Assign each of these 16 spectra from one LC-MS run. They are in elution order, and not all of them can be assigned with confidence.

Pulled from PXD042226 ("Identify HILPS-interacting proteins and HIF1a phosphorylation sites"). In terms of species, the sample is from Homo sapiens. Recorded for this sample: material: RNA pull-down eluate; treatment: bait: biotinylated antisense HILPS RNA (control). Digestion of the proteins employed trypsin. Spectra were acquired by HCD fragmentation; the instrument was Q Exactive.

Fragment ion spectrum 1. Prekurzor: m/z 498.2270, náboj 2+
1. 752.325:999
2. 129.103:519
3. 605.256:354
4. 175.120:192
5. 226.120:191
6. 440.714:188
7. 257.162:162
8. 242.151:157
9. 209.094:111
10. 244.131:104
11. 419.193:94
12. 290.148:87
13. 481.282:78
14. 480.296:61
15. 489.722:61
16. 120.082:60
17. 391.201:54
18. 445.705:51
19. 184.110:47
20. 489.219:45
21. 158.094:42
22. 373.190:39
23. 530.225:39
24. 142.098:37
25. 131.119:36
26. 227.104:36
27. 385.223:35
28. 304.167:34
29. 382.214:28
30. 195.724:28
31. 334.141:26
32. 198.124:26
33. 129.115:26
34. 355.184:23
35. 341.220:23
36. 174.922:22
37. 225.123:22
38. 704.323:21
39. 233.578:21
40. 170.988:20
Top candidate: DKFE[+57.0215]EDR (fair, 70%)
Explained peaks:
Imm-F	120.08
Imm-R	129.12
y1-NH3	158.09
y1	175.12
b2-H2O	226.12
b2-NH3	227.10
b2	244.13
y2	290.15
internal FE[+57.0215]	334.14
b3-H2O	373.19
b3	391.20
y3	419.19
y6(2+)	440.71
precursor-H2O(2+)	489.22
y4	605.26
y5	752.33

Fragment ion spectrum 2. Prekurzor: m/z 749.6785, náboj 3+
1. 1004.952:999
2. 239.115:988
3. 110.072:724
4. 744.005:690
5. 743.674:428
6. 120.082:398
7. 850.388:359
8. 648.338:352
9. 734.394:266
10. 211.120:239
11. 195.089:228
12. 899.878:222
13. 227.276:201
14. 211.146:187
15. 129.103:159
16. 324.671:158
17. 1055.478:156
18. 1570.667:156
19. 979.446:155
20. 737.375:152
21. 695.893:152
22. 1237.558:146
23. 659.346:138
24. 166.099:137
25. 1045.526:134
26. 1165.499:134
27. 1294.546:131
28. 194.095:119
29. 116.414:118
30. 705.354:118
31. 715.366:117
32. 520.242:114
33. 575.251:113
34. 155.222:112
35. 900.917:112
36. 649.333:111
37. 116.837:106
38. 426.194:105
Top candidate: HTPLVEFEEE[+57.0215]ESDKRESE (fair, 65%); or HTPLVEFEEEE[+57.0215]SDKRESE (speculative, 5%)
Explained peaks, assuming the first:
Imm-H	110.07
Imm-F	120.08
a2	211.12
internal PL	211.15
b2	239.12
y5(2+)	324.67
y4	520.24
y5	648.34
b6-H2O	659.35
internal PLVEFE	715.37
precursor-H2O(3+)	743.67
precursor-NH3(3+)	744.01
y7	850.39
y14(2+)	899.88
y8	979.45
y16(2+)	1004.95
y17(2+)	1055.48
y9	1165.50
y10	1294.55
y12	1570.67

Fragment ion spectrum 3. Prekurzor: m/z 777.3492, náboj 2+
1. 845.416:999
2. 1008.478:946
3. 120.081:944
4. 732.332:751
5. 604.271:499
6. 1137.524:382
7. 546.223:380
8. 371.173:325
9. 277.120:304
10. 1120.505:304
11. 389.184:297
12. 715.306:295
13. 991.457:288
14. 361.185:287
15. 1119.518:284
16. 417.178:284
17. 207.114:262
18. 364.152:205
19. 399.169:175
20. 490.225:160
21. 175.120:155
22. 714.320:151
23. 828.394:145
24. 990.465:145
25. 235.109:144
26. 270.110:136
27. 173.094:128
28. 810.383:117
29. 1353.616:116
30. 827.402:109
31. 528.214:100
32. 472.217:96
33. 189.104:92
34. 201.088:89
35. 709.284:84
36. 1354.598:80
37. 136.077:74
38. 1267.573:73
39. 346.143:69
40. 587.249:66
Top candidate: EAS[-18.0106]FEYLQNEGER (good, 85%)
PTMs: dehydration on S3
Monoisotopic mass: 1552.6794 Da
Explained peaks:
Imm-F	120.08
Imm-Y	136.08
a2	173.09
y1	175.12
b2	201.09
b3	270.11
internal FE	277.12
internal S[-18.0106]FE	346.14
y3	361.19
a4	389.18
b4-H2O	399.17
b4	417.18
y4-H2O	472.22
y4	490.23
b5-H2O	528.21
b5	546.22
y5-NH3	587.25
y5	604.27
b6	709.28
y6-H2O	714.32
y6-NH3	715.31
y6	732.33
y7-H2O	827.40
y7-NH3	828.39
y7	845.42
y8-H2O	990.47
y8-NH3	991.46
y8	1008.48
y9-H2O	1119.52
y9-NH3	1120.51
y9	1137.52
y10-NH3	1267.57
y11	1353.62

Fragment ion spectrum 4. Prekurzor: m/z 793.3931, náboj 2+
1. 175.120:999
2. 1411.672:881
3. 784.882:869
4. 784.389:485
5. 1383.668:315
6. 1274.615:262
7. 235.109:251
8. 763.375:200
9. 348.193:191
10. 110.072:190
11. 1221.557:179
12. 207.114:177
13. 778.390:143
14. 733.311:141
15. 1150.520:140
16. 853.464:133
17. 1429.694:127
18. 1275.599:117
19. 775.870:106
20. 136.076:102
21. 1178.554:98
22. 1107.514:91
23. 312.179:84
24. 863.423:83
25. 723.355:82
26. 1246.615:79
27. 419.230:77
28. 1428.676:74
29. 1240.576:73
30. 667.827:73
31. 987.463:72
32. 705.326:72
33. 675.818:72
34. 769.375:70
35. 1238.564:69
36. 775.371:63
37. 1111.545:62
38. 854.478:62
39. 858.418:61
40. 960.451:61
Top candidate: AYIAYELNSVQHR with a sodium ion in place of a proton (+21.982 Da) (unlocalised) (good, 90%)
Species: Homo sapiens
Explained peaks:
Imm-H	110.07
Imm-Y	136.08
y1	175.12
a2	207.11
b2	235.11
y2	312.18
b3	348.19
b4	419.23
y11-NH3(2+)	667.83
a6	705.33
y6-NH3	723.36
b6	733.31
precursor-H2O(2+)	784.39
precursor-NH3(2+)	784.88
y7	853.46
b8	960.45
y8-NH3	987.46
y9-NH3	1150.52
y10-NH3	1221.56
a11	1246.62
b11	1274.62
a12	1383.67
b12	1411.67

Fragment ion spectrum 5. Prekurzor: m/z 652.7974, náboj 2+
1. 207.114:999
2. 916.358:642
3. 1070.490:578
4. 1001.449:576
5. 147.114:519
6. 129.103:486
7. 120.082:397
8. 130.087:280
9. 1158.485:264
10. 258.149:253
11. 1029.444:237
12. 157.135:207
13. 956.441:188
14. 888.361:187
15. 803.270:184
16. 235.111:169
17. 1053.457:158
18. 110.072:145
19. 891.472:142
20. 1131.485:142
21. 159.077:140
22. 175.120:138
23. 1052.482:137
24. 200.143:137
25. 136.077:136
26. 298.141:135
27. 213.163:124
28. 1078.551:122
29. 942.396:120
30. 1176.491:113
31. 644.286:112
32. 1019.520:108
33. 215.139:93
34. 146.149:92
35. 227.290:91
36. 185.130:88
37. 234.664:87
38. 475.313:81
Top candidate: SFNDDAMLIEK and a sodium ion in place of a proton (+21.982 Da), position not fixed by the fragments (good, 90%)
Species: Homo sapiens
Explained peaks:
Imm-F	120.08
y1-H2O	129.10
y1-NH3	130.09
y1	147.11
a2	207.11
b2	235.11
y2-H2O	258.15
precursor-NH3(2+)	644.29
b7	803.27
a8	888.36
b8	916.36
y8	956.44
a9	1001.45
b9	1029.44
y9-H2O	1052.48
y9-NH3	1053.46
y9	1070.49
b10	1158.49

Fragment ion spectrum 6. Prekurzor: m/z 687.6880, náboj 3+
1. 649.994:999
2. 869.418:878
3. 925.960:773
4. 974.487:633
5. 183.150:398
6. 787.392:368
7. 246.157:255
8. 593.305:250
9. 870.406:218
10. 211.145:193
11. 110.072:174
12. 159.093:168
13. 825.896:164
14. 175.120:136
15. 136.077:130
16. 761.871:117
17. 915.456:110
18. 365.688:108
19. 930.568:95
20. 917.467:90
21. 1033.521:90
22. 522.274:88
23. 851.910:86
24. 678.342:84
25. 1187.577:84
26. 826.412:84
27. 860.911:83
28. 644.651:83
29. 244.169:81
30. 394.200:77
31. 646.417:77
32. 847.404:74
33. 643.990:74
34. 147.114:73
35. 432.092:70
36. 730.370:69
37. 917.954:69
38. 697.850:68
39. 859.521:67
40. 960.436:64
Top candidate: IPLSQEEITLQGHAFEAR with a sodium ion in place of a proton (+21.982 Da); the site is not settled (good, 90%)
Species: Homo sapiens
Explained peaks:
Imm-H	110.07
y1	175.12
a2	183.15
b2	211.15
y2	246.16
y6(2+)	365.69
y7(2+)	394.20
y4	522.27
y5	593.31
y17(3+)	649.99
y6	730.37
y13(2+)	761.87
y7	787.39
y14(2+)	825.90
y15-NH3(2+)	860.91
y15(2+)	869.42
y8	915.46
y16(2+)	925.96
y17(2+)	974.49
b9	1033.52

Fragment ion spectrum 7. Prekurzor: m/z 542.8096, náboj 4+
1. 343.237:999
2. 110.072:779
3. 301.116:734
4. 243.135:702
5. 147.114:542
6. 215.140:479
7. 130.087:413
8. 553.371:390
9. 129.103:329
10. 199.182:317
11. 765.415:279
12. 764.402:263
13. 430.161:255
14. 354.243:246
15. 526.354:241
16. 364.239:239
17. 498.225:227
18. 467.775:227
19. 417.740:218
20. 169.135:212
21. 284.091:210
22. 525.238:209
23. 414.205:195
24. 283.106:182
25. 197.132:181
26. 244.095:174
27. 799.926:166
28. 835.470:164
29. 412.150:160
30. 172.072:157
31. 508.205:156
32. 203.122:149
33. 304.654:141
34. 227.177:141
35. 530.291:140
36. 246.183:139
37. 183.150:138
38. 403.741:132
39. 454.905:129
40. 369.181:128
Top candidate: LLHYLGHVMVNGPTT[-18.0106]PIPVK (speculative, 20%); or LLHYLGHVMVNGPT[-18.0106]TPIPVK (speculative, 20%)
Explained peaks, assuming the first:
Imm-H	110.07
y1-H2O	129.10
y1-NH3	130.09
y1	147.11
a2	199.18
b2	227.18
y2	246.18
y3	343.24
b3	364.24
b7(2+)	417.74
y5	553.37

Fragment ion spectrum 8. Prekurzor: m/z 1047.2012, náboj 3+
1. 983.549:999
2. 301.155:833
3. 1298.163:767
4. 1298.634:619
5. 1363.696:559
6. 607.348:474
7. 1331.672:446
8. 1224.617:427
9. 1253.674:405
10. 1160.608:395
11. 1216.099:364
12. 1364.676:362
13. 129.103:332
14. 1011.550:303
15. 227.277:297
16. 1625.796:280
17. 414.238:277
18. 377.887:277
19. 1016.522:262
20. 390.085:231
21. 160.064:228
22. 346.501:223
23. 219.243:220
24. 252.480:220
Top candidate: TAQIMFQAYGDKQGPLHGM[+15.9949]LIN[+0.9840]TPYVTK (tentative, 50%)
Explained peaks:
y1-H2O	129.10
b3	301.16
b4	414.24
y5	607.35
y21(2+)	1160.61
y22-NH3(2+)	1216.10
y22(2+)	1224.62
y11	1253.67
y23(2+)	1298.16
y24(2+)	1363.70

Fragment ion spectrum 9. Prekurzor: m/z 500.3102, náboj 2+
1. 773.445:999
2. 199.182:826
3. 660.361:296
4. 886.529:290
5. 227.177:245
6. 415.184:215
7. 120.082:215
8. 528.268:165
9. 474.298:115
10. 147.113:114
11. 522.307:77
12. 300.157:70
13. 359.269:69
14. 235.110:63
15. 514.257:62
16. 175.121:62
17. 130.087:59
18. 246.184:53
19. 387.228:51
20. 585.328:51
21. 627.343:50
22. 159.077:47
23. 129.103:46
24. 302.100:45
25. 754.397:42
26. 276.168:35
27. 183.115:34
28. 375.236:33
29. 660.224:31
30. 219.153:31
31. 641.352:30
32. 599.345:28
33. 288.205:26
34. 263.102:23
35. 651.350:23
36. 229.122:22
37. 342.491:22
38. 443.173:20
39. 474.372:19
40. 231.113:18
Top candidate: LLLE[+57.0215]DLVK (fair, 70%)
Explained peaks:
y1-H2O	129.10
y1-NH3	130.09
y1	147.11
a2	199.18
b2	227.18
internal DL	229.12
y2	246.18
internal LE[+57.0215]	300.16
internal E[+57.0215]D	302.10
y3	359.27
y6(2+)	387.23
internal LE[+57.0215]D	415.18
y4	474.30
internal E[+57.0215]DLV	514.26
internal LLE[+57.0215]D	528.27
b5	641.35
y5	660.36
y6	773.45
y7	886.53

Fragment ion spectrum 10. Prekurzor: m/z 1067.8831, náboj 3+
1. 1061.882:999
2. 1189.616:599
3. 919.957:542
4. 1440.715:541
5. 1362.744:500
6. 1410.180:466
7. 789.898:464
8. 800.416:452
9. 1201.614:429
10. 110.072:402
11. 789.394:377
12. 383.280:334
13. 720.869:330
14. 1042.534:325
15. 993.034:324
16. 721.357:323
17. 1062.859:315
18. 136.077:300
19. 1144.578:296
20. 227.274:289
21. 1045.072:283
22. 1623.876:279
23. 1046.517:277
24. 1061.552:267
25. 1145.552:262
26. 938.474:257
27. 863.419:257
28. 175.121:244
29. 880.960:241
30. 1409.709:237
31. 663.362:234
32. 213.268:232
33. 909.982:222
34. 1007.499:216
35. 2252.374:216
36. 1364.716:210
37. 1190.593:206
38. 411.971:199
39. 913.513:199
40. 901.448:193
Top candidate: IIRPLSVFGYTDNFHGGHFEIHFNQVR with an M+1 precursor (good, 90%)
PTMs: none
Monoisotopic mass: 3199.6104 Da
Species: Homo sapiens
Explained peaks:
Imm-H	110.07
Imm-Y	136.08
y1	175.12
b3	383.28
y5	663.36
y12(2+)	720.87
y13(2+)	789.39
y13(2+) isotope	789.90
y6	800.42
b15(2+)	880.96
y7	913.51
y15(2+)	919.96
y8	1042.53
precursor-H2O(3+)	1061.55
precursor-NH3(3+)	1061.88
b20(2+)	1144.58
y9	1189.62
b12	1362.74
y24(2+)	1409.71
y12	1440.72
b14	1623.88

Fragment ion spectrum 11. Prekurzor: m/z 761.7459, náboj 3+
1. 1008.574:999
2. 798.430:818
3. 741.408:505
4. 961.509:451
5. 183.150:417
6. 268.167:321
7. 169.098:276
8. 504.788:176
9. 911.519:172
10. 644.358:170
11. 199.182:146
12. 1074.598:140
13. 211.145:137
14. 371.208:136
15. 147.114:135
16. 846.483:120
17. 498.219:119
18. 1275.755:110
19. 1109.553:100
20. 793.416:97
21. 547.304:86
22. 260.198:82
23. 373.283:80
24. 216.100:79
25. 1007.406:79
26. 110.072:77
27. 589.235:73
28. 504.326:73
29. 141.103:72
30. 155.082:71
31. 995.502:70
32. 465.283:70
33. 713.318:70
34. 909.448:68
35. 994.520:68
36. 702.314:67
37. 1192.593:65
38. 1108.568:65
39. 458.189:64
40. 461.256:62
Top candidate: [+57.0215]-ASPSPTDPVVPAVPIGPPPAGFR (speculative, 35%)
Explained peaks:
internal PA-CO	141.10
internal GP	155.08
internal PA	169.10
internal PI-CO	183.15
internal PI	211.15
b2	216.10
internal VPA	268.17
y7(2+)	371.21
y10(2+)	504.79
y5	547.30
y6	644.36
b7	713.32
y7	741.41
y8	798.43
b9	909.45
y9	911.52
y10	1008.57

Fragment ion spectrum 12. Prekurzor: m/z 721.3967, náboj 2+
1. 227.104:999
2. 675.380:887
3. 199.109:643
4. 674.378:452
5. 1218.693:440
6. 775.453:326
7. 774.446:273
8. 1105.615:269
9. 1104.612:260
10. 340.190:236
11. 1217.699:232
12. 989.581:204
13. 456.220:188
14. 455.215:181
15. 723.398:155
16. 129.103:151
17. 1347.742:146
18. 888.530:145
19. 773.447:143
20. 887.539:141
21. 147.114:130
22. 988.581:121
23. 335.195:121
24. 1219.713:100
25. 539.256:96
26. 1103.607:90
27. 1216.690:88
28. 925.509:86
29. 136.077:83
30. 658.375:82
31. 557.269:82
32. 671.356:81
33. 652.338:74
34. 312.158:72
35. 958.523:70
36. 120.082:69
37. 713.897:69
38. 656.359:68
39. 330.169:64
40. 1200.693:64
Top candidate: PELDTIVPLESTK (firm, 99%)
PTMs: none
Monoisotopic mass: 1440.7712 Da
Species: Homo sapiens
Cleavage: one end was not made by the enzyme
Explained peaks:
y1-H2O	129.10
y1	147.11
a2	199.11
b2	227.10
internal LDT-H2O	312.16
internal LDT	330.17
y3	335.20
b3	340.19
b4	455.22
y6	674.38
y7	773.45

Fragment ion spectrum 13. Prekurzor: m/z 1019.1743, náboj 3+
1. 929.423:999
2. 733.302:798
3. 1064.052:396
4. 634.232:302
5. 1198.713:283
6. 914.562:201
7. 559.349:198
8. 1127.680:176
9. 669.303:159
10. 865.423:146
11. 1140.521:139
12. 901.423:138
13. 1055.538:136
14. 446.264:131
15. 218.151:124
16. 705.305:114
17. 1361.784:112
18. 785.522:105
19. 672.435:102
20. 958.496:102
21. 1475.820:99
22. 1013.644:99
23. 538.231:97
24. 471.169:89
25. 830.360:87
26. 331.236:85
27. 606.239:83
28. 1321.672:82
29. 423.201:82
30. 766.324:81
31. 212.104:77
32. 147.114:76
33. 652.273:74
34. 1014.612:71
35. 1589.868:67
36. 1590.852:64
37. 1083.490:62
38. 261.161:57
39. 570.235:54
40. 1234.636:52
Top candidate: M[+15.9949]ADHYVPVPGGPNNN[+0.9840]NYANVELILDIAK (speculative, 35%); or M[+15.9949]ADHYVPVPGGPNN[+0.9840]NNYANVELILDIAK (speculative, 25%); or M[+15.9949]ADHYVPVPGGPN[+0.9840]NNNYANVELILDIAK (speculative, 25%); or MADH[+15.9949]YVPVPGGPNN[+0.9840]NNYANVELILDIAK (speculative, 5%)
Species: Homo sapiens
Explained peaks, assuming the first:
y1	147.11
internal PN	212.10
y2	218.15
y3	331.24
internal PGGPN	423.20
y4	446.26
b4	471.17
y5	559.35
b5-CH4SO	570.24
a5	606.24
b5	634.23
b6-CH4SO	669.30
y6	672.44
a6	705.31
b6	733.30
y7	785.52
b7	830.36
b8-CH4SO	865.42
y8	914.56
b8	929.42
y17(2+)	958.50
y9	1013.64
y20-NH3(2+)	1055.54
y20(2+)	1064.05
b10	1083.49
y10	1127.68
b11	1140.52
y11	1198.71
y12	1361.78
y13	1475.82
y14	1590.85

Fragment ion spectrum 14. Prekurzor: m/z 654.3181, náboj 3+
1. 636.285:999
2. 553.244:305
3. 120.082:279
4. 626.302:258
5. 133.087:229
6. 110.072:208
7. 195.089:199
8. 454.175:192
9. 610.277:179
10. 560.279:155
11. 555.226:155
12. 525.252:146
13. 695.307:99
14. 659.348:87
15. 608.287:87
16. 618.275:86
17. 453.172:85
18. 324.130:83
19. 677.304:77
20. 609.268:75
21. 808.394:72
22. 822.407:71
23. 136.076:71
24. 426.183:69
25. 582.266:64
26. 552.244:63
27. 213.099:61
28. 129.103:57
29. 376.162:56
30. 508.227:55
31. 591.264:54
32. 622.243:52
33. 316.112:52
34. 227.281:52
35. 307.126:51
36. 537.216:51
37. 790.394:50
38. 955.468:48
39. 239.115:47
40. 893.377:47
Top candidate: HNQVESIFLSAIDMYGH (good, 90%)
PTMs: none
Monoisotopic mass: 1959.9149 Da
Cleavage: one end was not made by the enzyme
Explained peaks:
Imm-H	110.07
Imm-F	120.08
Imm-Y	136.08
y2-H2O	195.09
y2	213.10
y3	376.16
b5	608.29
b6-H2O	677.30
b6	695.31
b7-H2O	790.39
b7	808.39
y8	893.38
b8	955.47

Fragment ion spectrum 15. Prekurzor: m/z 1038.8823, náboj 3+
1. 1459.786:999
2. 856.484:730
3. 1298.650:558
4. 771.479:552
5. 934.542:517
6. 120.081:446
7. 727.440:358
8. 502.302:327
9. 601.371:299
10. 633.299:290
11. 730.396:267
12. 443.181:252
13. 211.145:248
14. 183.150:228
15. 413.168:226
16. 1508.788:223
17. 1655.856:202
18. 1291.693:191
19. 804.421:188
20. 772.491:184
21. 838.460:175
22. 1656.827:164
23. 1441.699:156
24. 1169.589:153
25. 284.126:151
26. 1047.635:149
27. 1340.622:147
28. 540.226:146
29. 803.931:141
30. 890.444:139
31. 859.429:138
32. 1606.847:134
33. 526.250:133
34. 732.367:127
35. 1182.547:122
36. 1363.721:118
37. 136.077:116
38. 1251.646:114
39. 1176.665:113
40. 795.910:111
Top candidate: [+57.0215]-KLDVTIEPSEEPLFPADELYGIVGANLK (speculative, 15%); or K[+57.0215]LDVTIEPSEEPLFPADELYGIVGANLK (speculative, 10%); or KLD[+57.0215]VTIEPSEEPLFPADELYGIVGANLK (speculative, 10%)
Explained peaks, assuming the first:
Imm-F	120.08
Imm-Y	136.08
internal PL-CO	183.15
internal PL	211.15
internal PAD	284.13
internal PADE	413.17
internal EPSE	443.18
y5	502.30
internal PADEL	526.25
y6	601.37
b6	727.44
y14(2+)	730.40
y8	771.48
y15(2+)	803.93
b7-H2O	838.46
b7	856.48
y9	934.54
y10	1047.64
y11	1176.67
y12	1291.69
b11	1298.65
y14	1459.79
b13	1508.79
y15	1606.85
b14	1655.86

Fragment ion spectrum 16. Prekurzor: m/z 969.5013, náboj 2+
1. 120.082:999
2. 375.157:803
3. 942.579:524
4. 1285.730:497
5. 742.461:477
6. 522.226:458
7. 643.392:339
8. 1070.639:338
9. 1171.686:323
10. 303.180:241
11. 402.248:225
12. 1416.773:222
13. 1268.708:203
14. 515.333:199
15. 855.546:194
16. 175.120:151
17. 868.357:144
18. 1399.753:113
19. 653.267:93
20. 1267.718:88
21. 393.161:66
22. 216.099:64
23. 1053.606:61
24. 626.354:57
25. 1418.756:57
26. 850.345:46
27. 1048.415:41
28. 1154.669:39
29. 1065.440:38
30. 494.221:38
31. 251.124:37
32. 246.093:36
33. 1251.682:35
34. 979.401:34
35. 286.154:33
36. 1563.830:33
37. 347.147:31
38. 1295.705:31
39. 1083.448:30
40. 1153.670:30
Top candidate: not identified